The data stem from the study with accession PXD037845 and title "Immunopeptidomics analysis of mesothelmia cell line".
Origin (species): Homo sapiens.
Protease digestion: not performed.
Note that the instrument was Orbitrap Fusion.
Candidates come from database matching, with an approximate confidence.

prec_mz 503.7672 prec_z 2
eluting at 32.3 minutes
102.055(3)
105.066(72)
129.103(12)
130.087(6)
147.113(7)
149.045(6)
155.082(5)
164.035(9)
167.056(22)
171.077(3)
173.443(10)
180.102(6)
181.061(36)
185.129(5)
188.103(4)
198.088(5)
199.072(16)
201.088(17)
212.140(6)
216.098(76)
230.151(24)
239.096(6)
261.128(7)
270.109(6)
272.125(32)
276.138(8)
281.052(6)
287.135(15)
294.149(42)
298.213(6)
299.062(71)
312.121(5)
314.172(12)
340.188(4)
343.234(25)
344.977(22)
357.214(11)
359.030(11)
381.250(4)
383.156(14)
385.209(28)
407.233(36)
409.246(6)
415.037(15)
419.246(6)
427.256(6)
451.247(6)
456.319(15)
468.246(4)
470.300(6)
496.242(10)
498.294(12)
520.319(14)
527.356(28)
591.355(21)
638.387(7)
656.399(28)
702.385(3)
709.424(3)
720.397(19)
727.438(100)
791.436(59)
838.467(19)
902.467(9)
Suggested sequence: SQAEALLM(ox)K
ID confidence: 99%
Other contenders: n/a
Elemental formula: C42H75N11O15S; Error: +3.3 ppm; Intensity explained: 60%; Bonds covered: 7 of 8; Order taken from the database: S1-Q2
Matched peaks:
102.055(3) [imm E]
105.066(72) [?]
129.103(12) [y1-H2O]
130.087(6) [y1-NH3]
147.113(7) [y1]
149.045(6) [?]
155.082(5) [?]
164.035(9) [?]
167.056(22) [?]
171.077(3) [?]
173.443(10) [?]
180.102(6) [?]
181.061(36) [?]
185.129(5) [?]
188.103(4) [a2]
198.088(5) [b2-H2O]
199.072(16) [b2-NH3]
201.088(17) [?]
212.140(6) [?]
216.098(76) [b2]
230.151(24) [y2-CH4SO]
239.096(6) [?]
261.128(7) [?]
270.109(6) [b3-NH3]
272.125(32) [internal-AEA]
276.138(8) [y2-H2O]
281.052(6) [?]
287.135(15) [b3]
294.149(42) [y2]
298.213(6) [internal-ALL]
299.062(71) [?]
312.121(5) [?]
314.172(12) [internal-EAL]
340.188(4) [?]
343.234(25) [y3-CH4SO]
344.977(22) [?]
357.214(11) [?]
359.030(11) [?]
381.250(4) [?]
383.156(14) [?]
385.209(28) [internal-AEAL]
407.233(36) [y3]
409.246(6) [?]
415.037(15) [?]
419.246(6) [?]
427.256(6) [internal-EALL]
451.247(6) [y8-H2O^2]
456.319(15) [y4-CH4SO]
468.246(4) [?]
470.300(6) [?]
496.242(10) [?]
498.294(12) [?]
520.319(14) [y4]
527.356(28) [y5-CH4SO]
591.355(21) [y5]
638.387(7) [?]
656.399(28) [y6-CH4SO]
702.385(3) [y6-H2O]
709.424(3) [?]
720.397(19) [y6]
727.438(100) [y7-CH4SO]
791.436(59) [y7]
838.467(19) [?]
902.467(9) [y8-NH3]